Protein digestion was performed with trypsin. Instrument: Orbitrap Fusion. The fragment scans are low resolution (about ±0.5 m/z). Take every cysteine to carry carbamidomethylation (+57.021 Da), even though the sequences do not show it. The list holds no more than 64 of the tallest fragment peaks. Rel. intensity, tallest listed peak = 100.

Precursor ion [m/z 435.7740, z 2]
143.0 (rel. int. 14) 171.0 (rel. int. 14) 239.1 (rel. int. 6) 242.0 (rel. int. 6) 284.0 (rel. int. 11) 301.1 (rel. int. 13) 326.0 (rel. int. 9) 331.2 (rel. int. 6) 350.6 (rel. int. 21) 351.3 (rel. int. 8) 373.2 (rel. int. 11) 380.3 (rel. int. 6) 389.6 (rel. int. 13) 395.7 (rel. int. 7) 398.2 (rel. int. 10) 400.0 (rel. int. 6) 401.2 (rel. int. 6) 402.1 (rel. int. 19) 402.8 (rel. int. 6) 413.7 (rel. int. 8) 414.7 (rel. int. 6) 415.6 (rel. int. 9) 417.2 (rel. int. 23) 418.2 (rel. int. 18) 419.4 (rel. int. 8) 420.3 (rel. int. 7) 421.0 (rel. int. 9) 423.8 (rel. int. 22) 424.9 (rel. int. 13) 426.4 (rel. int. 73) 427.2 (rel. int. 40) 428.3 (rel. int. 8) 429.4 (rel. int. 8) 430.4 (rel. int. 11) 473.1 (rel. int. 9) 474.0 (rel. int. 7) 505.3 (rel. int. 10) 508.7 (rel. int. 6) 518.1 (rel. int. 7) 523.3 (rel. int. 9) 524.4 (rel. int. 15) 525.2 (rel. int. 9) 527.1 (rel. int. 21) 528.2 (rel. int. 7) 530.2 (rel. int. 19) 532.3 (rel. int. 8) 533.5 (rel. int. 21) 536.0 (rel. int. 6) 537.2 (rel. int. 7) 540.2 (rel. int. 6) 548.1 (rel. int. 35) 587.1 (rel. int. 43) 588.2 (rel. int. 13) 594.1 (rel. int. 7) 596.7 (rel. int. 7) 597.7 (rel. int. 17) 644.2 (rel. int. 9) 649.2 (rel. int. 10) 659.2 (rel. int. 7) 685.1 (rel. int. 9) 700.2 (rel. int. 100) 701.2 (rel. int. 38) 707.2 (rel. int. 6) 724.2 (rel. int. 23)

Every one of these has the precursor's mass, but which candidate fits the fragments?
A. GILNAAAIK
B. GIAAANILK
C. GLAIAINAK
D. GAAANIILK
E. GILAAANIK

A (GILNAAAIK).

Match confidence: 99%
Interpreted peaks: 143.0 is a2, 171.0 is b2, 242.0 is y2-H2O, 284.0 is b3, 331.2 is y3, 350.6 is y7²⁺, 402.1 is y4, 426.4 is p-H2O²⁺, 473.1 is y5, 540.2 is b6, 587.1 is y6, 588.2 is y6 13C, 594.1 is b7-NH3, 700.2 is y7, 701.2 is y7 13C, 707.2 is b8-NH3, 724.2 is b8